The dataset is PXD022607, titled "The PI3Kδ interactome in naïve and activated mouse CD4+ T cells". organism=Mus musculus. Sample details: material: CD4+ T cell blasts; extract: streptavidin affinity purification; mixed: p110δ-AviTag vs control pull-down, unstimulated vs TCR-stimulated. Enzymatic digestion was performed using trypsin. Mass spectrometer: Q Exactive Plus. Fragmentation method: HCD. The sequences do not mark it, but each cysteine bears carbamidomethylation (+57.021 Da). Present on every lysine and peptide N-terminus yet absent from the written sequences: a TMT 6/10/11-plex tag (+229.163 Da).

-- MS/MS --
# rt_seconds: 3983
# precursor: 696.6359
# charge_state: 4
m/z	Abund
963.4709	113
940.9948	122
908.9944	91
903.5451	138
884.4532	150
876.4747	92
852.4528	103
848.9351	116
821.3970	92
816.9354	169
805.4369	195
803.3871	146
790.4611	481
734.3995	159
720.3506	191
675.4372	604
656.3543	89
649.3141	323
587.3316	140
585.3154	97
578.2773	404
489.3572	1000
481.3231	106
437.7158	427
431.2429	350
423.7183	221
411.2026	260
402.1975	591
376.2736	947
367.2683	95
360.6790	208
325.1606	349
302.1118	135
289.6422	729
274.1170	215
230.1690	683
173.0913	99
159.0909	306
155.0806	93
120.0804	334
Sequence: SNM[+15.9949]AATAAFNKDALLN[+0.9840]WLK
ID confidence: very high
PTMs: oxidation on M3 and deamidation on N16
Chemical formula: C117[13C]12H206N27[15N]3O35S
Calculated monoisotopic mass: 2782.5296 Da
Error: -5.4 ppm
Matched intensity: 67%
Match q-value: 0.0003
Precursor neutral mass: 2782.514 Da
Fragment annotation: 376.2736 y1, 489.3572 y2, 675.4372 y3, 790.4611 y4, 903.5451 y5, 431.2429 b2, 578.2773 b3, 649.3141 b4, 720.3506 b5, 821.3970 b6, 963.4709 b8, 848.9351 b12^2, 884.4532 b13^2, 940.9948 b14^2, 585.3154 b4-64, 656.3543 b5-64, 803.3871 b6-18, 155.0806 int. AT-18, 173.0913 int. AT, 274.1170 int. N[+0.9840]W-28, 302.1118 int. N[+0.9840]W, 587.3316 int. NKD, 734.3995 int. FNKD, 120.0804 imm(F), 159.0909 imm(W), 230.1690 tag ion